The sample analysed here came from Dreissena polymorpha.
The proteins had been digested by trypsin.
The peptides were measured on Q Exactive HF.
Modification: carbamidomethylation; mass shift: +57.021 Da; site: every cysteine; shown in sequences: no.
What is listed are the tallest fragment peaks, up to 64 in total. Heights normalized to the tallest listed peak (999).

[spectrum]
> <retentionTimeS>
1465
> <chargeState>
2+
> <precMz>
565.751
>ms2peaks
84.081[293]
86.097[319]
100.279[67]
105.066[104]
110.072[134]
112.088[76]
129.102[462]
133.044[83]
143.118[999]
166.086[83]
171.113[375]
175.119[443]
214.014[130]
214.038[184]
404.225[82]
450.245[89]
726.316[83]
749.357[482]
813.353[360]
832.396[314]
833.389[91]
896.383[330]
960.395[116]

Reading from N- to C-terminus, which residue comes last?
R = arginine.

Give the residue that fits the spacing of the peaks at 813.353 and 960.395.
Difference 147.042, in line with methionine (M) with oxidation (residue mass 147.035).

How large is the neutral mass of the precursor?
The calculation (m/z − 1.00728) × 2 returns 1129.487 Da.

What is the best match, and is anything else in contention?
AVM(+15.99)SEM(+15.99)FQR (confidence 0.99)

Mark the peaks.
m/z 143.12: a2
m/z 749.36: y6-64
m/z 175.12: y1
m/z 171.11: b2
m/z 813.35: y6
m/z 960.40: y7
m/z 450.25: y3
m/z 726.32: y5
m/z 112.09: imm R-17

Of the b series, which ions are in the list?
b2.

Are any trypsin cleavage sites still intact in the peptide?
Count: 0.

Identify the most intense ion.
At m/z 143.118 the ion is a2, which denotes the first 2 residues (AV), charge 1+, minus CO.

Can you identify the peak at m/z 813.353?
The peak at m/z 813.353 comes from y6, that is, the last 6 residues (SEMFQR), charge 1+.